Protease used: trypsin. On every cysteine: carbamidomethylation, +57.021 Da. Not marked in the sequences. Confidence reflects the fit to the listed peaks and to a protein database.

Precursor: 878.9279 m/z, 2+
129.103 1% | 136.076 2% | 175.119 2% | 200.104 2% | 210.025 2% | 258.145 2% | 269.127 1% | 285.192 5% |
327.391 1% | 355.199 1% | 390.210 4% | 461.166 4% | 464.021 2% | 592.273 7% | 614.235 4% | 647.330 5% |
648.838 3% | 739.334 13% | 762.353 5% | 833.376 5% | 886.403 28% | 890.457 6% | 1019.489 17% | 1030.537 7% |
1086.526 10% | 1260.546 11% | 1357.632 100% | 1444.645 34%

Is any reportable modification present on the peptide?
No modification to report.

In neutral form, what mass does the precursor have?
1755.841 Da, where the mass equals 2 times (m/z − 1.00728).

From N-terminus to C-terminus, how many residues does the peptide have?
Residue count: 17.

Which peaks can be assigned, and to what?
| m/z | ion |
|---|---|
| 175.119 | y1 |
| 200.104 | b3 |
| 258.145 | internal GIS |
| 355.199 | internal GISP |
| 390.210 | y3 |
| 592.273 | y5 |
| 739.334 | y6 |
| 886.403 | y7 |
| 1086.526 | y9 |
| 1357.632 | y12 |
| 1444.645 | y13 |

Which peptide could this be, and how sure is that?
AAGISPSSSLFFSDSQR
Estimated probability: 0.99

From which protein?
Uncharacterized protein (BN1205_099280, A0A125YJD7, Toxoplasma gondii), residues 723 to 739.